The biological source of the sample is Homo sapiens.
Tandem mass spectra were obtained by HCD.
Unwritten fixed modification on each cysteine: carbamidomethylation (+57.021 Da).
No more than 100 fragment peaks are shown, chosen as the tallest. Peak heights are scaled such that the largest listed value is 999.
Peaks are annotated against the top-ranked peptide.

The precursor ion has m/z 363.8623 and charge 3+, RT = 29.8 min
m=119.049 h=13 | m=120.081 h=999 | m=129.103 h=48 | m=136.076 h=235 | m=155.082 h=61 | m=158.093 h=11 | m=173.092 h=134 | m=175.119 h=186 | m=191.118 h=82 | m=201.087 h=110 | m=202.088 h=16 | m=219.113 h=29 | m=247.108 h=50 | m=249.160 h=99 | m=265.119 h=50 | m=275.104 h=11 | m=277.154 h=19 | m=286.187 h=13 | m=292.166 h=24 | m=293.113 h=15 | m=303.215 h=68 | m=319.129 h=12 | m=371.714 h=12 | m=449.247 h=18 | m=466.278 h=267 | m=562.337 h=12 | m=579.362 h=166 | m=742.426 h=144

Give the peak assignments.
y1 +R (175.119) | y2 +K (303.215) | y3 +Y (466.278) | y4 +I (579.362) | y5 +Y (742.426) | y5²⁺ (371.714) | b2 +FA (219.113) | y1-NH3 (158.093) | y2-NH3 (286.187) | y3-NH3 (449.247) | y4-NH3 (562.337) | a2 (191.118) | internal-AE-CO (173.092) | internal-AE (201.087) | internal-YI-CO (249.160) | internal-EY-CO (265.119) | internal-EY-H2O (275.104) | internal-YI (277.154) | internal-YK (292.166) | internal-EY (293.113) | immonium F (120.081) | immonium Y (136.076) | internal-AE 13C (202.088)

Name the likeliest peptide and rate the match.
FAEYIYKR
Estimated confidence: secure, 99%
Other candidates: none

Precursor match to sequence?
The calculated m/z comes out at 363.8624, for an error of -0.4 ppm.

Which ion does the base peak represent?
m/z 120.081: immonium F, the immonium ion of phenylalanine.

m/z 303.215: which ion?
mz=303.215; ion=y2; description=the last 2 residues (KR), charge 1+